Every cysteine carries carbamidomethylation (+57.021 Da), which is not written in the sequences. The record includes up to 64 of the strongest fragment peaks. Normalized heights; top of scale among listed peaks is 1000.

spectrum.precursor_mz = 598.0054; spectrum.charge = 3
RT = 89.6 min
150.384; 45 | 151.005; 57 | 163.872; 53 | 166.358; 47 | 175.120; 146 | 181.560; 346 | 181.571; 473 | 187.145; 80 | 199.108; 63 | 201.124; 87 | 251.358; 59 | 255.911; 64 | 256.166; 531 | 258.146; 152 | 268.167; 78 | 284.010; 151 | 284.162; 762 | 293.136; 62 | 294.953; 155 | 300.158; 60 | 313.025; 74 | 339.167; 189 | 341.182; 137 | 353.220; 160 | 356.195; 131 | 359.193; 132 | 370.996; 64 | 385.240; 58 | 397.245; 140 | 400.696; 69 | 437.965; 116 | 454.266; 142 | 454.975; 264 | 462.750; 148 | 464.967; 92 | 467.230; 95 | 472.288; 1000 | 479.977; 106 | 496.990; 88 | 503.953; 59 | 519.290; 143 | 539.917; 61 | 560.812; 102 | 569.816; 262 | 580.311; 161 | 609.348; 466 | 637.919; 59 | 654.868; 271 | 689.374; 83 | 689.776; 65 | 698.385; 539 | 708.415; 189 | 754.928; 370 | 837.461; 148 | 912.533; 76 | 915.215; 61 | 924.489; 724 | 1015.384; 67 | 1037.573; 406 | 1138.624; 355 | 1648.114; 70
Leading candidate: [Acetyl]-AGILSK[Acetyl]TLSEVHPSLR (prob. 99%)
Modified residues: acetylation on the N-terminus and acetylation on K6
Chemical formula: C79H134N22O25
Error: +3.0 ppm
Matched intensity: 64%
Bond coverage: 11 of 15
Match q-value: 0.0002
Organism: Saccharomyces cerevisiae
Observed mass: 1790.994 Da
Order not fixed by the main ion series: A1-I3, P13-L15
What each peak is:
175.120	y(1)
201.124	internal LS
256.166	a(3)
258.146	internal SK[Acetyl]
284.162	b(3)
341.182	internal SK[Acetyl]T-H2O
359.193	internal SK[Acetyl]T
397.245	b(4)
462.750	y(8)(2+)
472.288	y(4)
519.290	y(9)(2+)
560.812	y(10)-H2O(2+)
569.816	y(10)(2+)
609.348	y(5)
654.868	y(11)(2+)
689.374	y(12)-H2O(2+)
698.385	y(12)(2+)
708.415	y(6)
754.928	y(13)(2+)
837.461	y(7)
924.489	y(8)
1037.573	y(9)
1138.624	y(10)

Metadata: Organism of origin: Saccharomyces cerevisiae. Protein cleavage by trypsin. How were the spectra acquired? On Orbitrap Eclipse, using HCD.